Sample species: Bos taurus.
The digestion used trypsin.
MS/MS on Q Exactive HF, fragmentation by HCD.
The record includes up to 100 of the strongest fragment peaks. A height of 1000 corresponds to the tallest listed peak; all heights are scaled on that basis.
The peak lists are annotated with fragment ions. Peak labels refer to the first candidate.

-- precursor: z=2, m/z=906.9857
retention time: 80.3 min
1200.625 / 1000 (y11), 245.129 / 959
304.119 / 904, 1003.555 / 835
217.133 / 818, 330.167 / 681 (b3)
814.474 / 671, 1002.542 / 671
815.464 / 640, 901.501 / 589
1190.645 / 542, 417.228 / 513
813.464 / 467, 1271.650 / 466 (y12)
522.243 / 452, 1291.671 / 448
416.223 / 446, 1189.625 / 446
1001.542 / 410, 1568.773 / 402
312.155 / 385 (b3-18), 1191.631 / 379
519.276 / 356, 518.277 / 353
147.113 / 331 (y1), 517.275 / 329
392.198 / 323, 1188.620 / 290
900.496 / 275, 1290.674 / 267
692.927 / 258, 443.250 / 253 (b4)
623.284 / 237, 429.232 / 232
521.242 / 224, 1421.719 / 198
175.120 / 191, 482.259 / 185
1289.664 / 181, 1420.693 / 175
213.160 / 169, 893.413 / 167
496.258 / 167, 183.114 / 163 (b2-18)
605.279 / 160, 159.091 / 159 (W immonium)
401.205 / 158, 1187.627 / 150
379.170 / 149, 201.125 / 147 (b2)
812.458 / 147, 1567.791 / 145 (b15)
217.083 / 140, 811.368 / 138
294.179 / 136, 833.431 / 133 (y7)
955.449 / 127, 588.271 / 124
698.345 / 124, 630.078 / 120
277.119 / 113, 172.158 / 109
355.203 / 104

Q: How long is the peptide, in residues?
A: It has 17 residues.

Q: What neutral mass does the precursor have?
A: 1811.957 Da. Working: subtract the proton mass 1.00728 from the m/z, then multiply by 2.

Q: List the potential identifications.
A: LSELVAPGNVQWMAAVK - very strong